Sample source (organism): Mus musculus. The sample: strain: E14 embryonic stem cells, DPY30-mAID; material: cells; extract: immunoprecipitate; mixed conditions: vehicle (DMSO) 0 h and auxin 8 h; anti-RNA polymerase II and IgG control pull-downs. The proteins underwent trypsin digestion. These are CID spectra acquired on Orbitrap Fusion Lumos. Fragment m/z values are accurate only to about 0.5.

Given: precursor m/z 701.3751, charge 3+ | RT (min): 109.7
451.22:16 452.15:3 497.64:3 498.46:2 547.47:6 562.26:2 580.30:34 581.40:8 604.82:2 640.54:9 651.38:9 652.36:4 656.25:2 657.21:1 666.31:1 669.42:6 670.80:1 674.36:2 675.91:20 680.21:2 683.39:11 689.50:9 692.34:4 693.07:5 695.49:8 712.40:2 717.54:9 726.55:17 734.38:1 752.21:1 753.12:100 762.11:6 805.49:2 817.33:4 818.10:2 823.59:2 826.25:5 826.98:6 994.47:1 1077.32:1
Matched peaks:
- y1+, 451.22
- y1+ 13C, 452.15
- b7++, 497.64
- b8++, 547.47
- y2-H2O+, 562.26
- y2+, 580.30
- y2+ 13C, 581.40
- b9++, 604.82
- b10++, 640.54
- y3+, 651.38
- y3+ 13C, 652.36
- b11++, 675.91
- prec-H2O+++, 695.49
- b12-H2O++, 717.54
- b12++, 726.55
- b13-H2O++, 753.12
- b13++, 762.11
- b14-H2O++, 817.33
- b14++, 826.25
- b7+, 994.47
Assignment: [TMTpro]-GETTTEAVDAATAEK[TMTpro] (secure, 99%)
Modifications: a TMTpro tag on the N-terminus and a TMTpro tag on K15
Theoretical neutral mass: 2101.1036 Da
Precursor mass error: -0.1 ppm
Protein match: Immunoglobulin G-binding protein G (spg, P06654)
Precursor neutral mass: 2101.103 Da
Order taken from the database: G1-A7